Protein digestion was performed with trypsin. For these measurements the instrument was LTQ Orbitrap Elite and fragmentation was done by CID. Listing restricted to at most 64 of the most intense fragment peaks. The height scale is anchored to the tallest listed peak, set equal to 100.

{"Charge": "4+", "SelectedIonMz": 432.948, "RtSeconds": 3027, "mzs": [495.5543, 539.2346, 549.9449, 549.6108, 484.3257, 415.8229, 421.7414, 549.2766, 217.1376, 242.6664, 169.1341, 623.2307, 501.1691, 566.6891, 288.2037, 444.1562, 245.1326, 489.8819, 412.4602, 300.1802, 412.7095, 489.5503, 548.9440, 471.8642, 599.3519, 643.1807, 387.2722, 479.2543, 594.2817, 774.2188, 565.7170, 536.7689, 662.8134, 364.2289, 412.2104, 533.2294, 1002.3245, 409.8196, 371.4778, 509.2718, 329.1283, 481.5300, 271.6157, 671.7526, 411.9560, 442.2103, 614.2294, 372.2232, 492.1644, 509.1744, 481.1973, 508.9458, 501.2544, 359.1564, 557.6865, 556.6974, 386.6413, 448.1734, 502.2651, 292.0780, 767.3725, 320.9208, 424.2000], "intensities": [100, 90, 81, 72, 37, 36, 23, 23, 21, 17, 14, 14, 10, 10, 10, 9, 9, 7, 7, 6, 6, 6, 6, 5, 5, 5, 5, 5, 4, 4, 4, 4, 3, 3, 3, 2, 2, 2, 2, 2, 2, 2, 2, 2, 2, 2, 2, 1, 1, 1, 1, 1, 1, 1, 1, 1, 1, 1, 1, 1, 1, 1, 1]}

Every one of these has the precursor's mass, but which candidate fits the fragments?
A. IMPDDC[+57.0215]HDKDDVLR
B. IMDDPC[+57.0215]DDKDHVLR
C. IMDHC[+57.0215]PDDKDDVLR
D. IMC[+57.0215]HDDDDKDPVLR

D, which is IMC[+57.0215]HDDDDKDPVLR.

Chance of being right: 0.99
Peak identities: {"217.14": "a2", "242.67": "y4++", "245.13": "b2", "271.62": "b4++", "288.20": "y2", "292.08": "MC[+57.0215] internal", "300.18": "y5++", "329.13": "b5++", "359.16": "DDK internal", "364.23": "y6++", "386.64": "b6++", "387.27": "y3", "415.82": "b10+++", "421.74": "y7++", "442.21": "y11+++", "444.16": "b7++", "448.17": "b11+++", "479.25": "y8++", "481.20": "b12+++", "481.53": "b12+++ isotope", "484.33": "y4", "495.55": "y12+++", "536.77": "y9++", "539.23": "y13+++", "565.72": "b9++", "594.28": "y10++", "599.35": "y5", "614.23": "b10-H2O++", "623.23": "b10++", "662.81": "y11++", "671.75": "b11++", "1002.32": "b8"}